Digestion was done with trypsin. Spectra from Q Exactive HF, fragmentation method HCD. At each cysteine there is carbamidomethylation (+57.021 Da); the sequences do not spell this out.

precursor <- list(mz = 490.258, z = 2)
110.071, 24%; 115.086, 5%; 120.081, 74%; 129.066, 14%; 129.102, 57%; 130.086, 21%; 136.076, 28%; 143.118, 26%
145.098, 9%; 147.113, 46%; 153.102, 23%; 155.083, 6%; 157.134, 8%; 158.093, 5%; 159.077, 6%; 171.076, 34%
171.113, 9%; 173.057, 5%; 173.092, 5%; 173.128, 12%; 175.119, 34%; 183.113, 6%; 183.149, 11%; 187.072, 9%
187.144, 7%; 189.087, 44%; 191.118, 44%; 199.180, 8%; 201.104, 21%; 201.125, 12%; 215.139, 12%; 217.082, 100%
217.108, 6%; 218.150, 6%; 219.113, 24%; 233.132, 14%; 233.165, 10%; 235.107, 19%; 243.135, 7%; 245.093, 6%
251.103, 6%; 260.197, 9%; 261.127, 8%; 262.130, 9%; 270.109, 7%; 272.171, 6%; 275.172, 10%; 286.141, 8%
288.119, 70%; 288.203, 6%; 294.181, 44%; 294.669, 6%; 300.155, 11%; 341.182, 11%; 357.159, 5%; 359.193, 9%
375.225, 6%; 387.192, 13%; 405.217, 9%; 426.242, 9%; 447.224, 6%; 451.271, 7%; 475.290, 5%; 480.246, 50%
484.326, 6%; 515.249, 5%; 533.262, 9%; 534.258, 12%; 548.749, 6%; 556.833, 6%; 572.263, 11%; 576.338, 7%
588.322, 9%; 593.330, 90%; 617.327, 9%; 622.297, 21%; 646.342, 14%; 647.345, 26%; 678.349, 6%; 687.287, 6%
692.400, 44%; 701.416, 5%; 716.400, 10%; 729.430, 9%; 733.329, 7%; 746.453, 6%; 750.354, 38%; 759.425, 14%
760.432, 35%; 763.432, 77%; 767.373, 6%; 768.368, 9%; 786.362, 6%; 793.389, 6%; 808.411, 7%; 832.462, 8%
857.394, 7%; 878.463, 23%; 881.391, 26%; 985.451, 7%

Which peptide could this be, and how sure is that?
TDAVIGEFK [99%]

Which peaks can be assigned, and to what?
217.082 (b(2)) | 593.330 (y(5)) | 763.432 (y(7)) | 120.081 (imm(F)) | 288.119 (b(3)) | 129.102 (y(1)-H2O) | 480.246 (y(4)) | 147.113 (y(1)) | 189.087 (a(2)) | 692.400 (y(6)) | 294.181 (y(2)) | 143.118 (int AV-CO) | 878.463 (y(8)) | 130.086 (y(1)-NH3) | 387.192 (b(4)) | 300.155 (int IGE) | 171.113 (int AV) | 187.072 (int DA) | 359.193 (a(4)) | 405.217 (y(3)-H2O) | 286.141 (int DAV) | 270.109 (b(3)-H2O) | 159.077 (int DA-CO) | 447.224 (int IGEF)

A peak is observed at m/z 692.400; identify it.
Peak at m/z 692.400, assigned y(6): the last 6 residues (VIGEFK), charge 1+.